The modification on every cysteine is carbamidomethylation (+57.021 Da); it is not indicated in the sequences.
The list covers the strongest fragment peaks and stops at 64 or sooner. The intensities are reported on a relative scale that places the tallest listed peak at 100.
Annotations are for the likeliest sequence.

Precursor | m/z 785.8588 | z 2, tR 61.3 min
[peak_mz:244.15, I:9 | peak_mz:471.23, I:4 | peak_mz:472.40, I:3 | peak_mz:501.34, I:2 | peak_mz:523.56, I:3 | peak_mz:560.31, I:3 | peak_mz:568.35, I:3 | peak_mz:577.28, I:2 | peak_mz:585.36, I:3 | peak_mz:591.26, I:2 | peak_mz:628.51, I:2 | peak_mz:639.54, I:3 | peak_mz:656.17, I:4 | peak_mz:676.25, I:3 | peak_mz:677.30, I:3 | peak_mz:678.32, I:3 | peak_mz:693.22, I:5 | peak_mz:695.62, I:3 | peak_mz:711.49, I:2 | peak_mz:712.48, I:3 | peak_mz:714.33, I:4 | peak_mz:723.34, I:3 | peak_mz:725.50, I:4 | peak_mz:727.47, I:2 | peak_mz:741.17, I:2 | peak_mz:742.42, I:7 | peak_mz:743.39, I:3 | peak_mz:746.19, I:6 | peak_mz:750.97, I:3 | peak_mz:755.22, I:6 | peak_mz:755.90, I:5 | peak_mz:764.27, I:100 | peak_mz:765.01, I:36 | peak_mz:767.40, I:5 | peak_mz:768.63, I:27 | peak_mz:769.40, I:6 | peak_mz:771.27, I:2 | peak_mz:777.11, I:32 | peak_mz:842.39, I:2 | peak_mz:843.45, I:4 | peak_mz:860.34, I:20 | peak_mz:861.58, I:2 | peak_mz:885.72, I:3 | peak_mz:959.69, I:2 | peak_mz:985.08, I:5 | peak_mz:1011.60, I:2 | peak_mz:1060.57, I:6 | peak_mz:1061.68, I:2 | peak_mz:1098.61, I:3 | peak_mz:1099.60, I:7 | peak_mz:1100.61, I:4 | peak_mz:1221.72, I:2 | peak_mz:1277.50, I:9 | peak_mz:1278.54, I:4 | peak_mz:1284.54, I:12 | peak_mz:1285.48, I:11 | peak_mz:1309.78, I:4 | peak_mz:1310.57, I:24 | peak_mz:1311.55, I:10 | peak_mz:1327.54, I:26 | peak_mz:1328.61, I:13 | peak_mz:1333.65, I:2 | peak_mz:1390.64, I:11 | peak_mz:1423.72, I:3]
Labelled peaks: 244.15: y2; 560.31: y5; 860.34: y7; 1060.57: y9; 1277.50: y11; 1390.64: y12; 1327.54: b11; 842.39: y7-H2O; 843.45: y7-NH3; 693.22: b6-H2O; 1310.57: b11-NH3; 777.11: precursor-H2O(2+); 1061.68: y9 isotope; 1278.54: y11 isotope; 1311.55: b11-NH3 isotope; 1328.61: b11 isotope
Putative IDs:
* (carb)-HLGCTVNWNSDPK, 0.90
PTMs: carbamylation on the N-terminus
Molecular formula: C66H99N21O22S
Theoretical neutral mass: 1569.6994 Da
Bond coverage: 6 of 12

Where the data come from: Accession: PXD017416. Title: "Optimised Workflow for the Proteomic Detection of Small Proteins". Organism: Bacillus subtilis subsp. subtilis str. 168. Conditions of this sample: strain: 168 trp+; material: cells; extract: Lys-C digest; method: LTQ Orbitrap Elite, CID. Peptides were fragmented with CID. Low-resolution MS/MS; allow 0.5 m/z on fragment masses.